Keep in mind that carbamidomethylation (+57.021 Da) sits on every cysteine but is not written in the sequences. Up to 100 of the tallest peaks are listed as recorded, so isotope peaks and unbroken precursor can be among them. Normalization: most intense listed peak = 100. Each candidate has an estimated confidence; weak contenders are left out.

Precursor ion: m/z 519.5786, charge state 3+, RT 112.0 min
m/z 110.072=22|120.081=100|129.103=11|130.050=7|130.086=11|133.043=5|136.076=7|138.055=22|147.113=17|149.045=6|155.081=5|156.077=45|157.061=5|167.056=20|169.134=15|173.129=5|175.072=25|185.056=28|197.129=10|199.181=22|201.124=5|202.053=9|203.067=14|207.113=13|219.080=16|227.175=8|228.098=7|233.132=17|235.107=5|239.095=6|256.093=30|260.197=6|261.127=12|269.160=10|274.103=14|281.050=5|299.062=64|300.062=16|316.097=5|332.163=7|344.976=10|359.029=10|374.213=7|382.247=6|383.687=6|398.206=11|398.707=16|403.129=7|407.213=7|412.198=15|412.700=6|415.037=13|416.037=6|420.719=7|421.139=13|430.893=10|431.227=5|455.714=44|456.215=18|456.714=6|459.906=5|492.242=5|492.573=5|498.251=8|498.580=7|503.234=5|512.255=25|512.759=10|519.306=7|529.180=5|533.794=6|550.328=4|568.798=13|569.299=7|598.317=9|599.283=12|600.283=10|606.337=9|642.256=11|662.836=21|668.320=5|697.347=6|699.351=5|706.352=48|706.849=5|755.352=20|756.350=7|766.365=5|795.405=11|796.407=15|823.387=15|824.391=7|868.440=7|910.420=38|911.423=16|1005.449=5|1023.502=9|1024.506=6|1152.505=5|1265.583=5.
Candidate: DSAM[Oxidation]LLSGCSHLLH (prob. 0.99)
PTMs: oxidation on M4; Molecular formula: C64H105N19O22S2; Error: +1.1 ppm; Intensity explained: 37%; Bonds covered: 11 of 13; Protein's organism: Homo sapiens; Order not fixed by the main ion series: D1-S2, S10-H11
Explained peaks:
immonium H: 110.072
immonium C(cam): 133.043
y1: 156.077
a2: 175.072
b2-H2O: 185.056
b2: 203.067
b3-H2O: 256.093
y2: 269.160
b3: 274.103
int(AM[Oxidation]L): 332.163
int(M[Oxidation]LL): 374.213
y3: 382.247
y6++: 383.687
b4-H2O: 403.129
y7++: 412.198
y7++ isotope: 412.700
b4: 421.139
y8++: 455.714
y8++ isotope: 456.215
y8++ 2nd isotope: 456.714
y9++: 512.255
y9++ isotope: 512.759
y10++: 568.798
y10++ isotope: 569.299
y5: 606.337
y6: 766.365
y7: 823.387
y7 isotope: 824.391
y8: 910.420
y8 isotope: 911.423
y9: 1023.502
y9 isotope: 1024.506

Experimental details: The sample is from Homo sapiens. Peptides were fragmented with HCD.